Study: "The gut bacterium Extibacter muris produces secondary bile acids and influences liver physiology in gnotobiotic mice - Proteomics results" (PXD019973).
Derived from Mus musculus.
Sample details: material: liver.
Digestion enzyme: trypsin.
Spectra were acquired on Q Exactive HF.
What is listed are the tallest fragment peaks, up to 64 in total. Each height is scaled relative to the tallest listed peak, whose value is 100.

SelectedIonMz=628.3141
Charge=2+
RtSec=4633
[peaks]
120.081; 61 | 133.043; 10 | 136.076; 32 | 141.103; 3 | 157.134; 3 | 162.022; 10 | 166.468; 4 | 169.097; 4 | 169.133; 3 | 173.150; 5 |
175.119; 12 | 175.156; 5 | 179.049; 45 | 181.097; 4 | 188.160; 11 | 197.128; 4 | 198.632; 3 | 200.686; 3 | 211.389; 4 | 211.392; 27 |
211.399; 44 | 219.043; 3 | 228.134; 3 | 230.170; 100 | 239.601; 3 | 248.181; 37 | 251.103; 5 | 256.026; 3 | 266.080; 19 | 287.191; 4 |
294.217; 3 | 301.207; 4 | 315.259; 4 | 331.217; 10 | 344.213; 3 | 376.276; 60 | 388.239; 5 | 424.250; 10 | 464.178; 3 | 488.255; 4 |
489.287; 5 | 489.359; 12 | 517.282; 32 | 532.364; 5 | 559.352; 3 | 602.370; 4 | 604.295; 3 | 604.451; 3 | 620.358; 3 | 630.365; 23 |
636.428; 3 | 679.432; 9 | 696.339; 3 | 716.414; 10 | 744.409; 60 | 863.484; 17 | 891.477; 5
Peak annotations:
y(1) +C(+57.02)	179.049
y(2) +S	266.080
b(1) +(+229.16)-T	331.217
b(2) +G	388.239
b(3) +E	517.282
b(4) +L	630.365
b(5) +N	744.409
b(6) +F	891.477
a(3)	489.287
a(4)	602.370
a(5)	716.414
a(6)	863.484
imm F	120.081
imm C(cam)	133.043
whole tag	230.170
First choice: (+229.16)-TGELNFVSC(+57.02)
Confidence: very high, 99%
Lower-ranked matches: none close
Mods: a TMT 6/10/11-plex tag on the N-terminus and carbamidomethylation on C9 | Molecular formula: C51[13C]4H87N12[15N]O18S | Calculated monoisotopic mass: 1254.6117 Da | Error: +1.5 ppm | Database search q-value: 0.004 | Peptide ends: one end was not made by the enzyme